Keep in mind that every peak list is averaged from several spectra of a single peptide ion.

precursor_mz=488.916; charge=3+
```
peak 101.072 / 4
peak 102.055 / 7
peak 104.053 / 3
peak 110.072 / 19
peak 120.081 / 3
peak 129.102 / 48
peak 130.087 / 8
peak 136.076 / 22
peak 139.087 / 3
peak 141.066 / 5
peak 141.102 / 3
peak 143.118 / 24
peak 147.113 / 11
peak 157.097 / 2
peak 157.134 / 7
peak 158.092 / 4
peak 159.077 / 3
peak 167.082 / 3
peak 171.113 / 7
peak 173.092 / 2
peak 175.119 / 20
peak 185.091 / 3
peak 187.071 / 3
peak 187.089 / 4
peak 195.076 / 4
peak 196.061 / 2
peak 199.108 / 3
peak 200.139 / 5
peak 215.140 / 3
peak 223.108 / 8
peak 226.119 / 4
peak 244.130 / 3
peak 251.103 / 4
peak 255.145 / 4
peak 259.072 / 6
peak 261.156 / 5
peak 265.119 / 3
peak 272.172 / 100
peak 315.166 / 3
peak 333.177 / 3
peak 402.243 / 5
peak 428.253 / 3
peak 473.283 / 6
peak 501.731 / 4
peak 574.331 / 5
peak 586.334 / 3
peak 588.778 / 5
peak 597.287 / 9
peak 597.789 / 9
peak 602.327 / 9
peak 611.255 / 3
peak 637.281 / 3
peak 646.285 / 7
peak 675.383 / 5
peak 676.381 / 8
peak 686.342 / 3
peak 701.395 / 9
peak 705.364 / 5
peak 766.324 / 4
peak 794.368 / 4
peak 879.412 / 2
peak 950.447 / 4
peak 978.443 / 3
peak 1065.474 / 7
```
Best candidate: KSYEEELAKDPR
Confidence in the match: very high, 99%
Chemical formula: C63H101N17O23; Calculated monoisotopic mass: 1463.7256 Da; Cleavages seen: 6 of 11; Residues whose order the peaks leave open: K1-E5, K9-D10
Ion assignments:
102.055  imm. E
136.076  imm. Y
158.092  y1-NH3
175.119  y1
199.108  b2-NH3
255.145  y2-NH3
272.172  y2
315.166  internal-AKD
428.253  internal-LAKD
586.334  y5
588.778  b10-NH3++
597.287  b10++
597.789  b10++ isotope
637.281  b5
766.324  b6
879.412  b7
950.447  b8

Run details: The sample under study is from Escherichia coli. Fragmentation mode: HCD.